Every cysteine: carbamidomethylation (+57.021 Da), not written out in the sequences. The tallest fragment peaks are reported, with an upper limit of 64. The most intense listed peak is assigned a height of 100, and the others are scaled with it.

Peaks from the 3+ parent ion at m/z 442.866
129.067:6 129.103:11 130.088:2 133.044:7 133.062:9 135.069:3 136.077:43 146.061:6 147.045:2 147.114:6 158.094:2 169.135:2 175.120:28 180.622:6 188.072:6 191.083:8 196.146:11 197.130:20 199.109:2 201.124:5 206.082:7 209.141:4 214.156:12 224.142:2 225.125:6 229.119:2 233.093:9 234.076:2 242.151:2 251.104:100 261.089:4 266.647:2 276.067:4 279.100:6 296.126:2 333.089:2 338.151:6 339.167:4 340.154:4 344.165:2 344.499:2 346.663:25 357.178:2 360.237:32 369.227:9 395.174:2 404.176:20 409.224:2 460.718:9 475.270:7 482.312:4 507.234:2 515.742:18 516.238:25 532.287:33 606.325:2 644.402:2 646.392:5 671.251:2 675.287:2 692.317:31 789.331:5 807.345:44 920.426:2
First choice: DYQIDCGDGKR 0.99
Elemental formula: C53H83N17O21S | Monoisotopic mass: 1325.5670 Da | Neutral mass: 1325.576 Da
Ion assignments:
129.067 6 ?
129.103 11 ?
130.088 2 ?
133.044 7 C(cam) immonium
133.062 9 ?
135.069 3 ?
136.077 43 Y immonium
146.061 6 ?
147.045 2 ?
147.114 6 ?
158.094 2 y1-NH3
169.135 2 ?
175.120 28 y1
180.622 6 y3²⁺
188.072 6 ?
191.083 8 ?
196.146 11 ?
197.130 20 ?
199.109 2 ?
201.124 5 int(ID-CO)
206.082 7 ?
209.141 4 ?
214.156 12 int(QI-CO)
224.142 2 ?
225.125 6 ?
229.119 2 int(ID)
233.093 9 ?
234.076 2 ?
242.151 2 int(QI)
251.104 100 a2
261.089 4 b2-H2O
266.647 2 y5²⁺
276.067 4 int(DC)
279.100 6 b2
296.126 2 ?
333.089 2 int(DCG)
338.151 6 y6-NH3²⁺
339.167 4 ?
340.154 4 ?
344.165 2 ?
344.499 2 ?
346.663 25 y6²⁺
357.178 2 int(QID)
360.237 32 y3
369.227 9 ?
395.174 2 y7-H2O²⁺
404.176 20 y7²⁺
409.224 2 ?
460.718 9 y8²⁺
475.270 7 ?
482.312 4 ?
507.234 2 ?
515.742 18 y9-H2O²⁺
516.238 25 y9-NH3²⁺
532.287 33 y5
606.325 2 ?
644.402 2 ?
646.392 5 ?
671.251 2 ?
675.287 2 y6-NH3
692.317 31 y6
789.331 5 y7-H2O
807.345 44 y7
920.426 2 y8

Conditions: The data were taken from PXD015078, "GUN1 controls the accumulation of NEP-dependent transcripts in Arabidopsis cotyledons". Origin (species): Arabidopsis thaliana. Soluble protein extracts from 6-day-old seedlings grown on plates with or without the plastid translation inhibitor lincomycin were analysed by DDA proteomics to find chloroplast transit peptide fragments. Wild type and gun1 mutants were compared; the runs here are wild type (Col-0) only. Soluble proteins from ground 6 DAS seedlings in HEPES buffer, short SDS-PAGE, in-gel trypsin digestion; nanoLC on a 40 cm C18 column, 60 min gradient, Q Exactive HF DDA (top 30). Sample conditions: strain: Col-0; genotype: wild type; material: seedlings (cotyledons); treatment: lincomycin; time: 6 days after sowing; extract: soluble protein fraction. Proteins were cut into peptides with trypsin.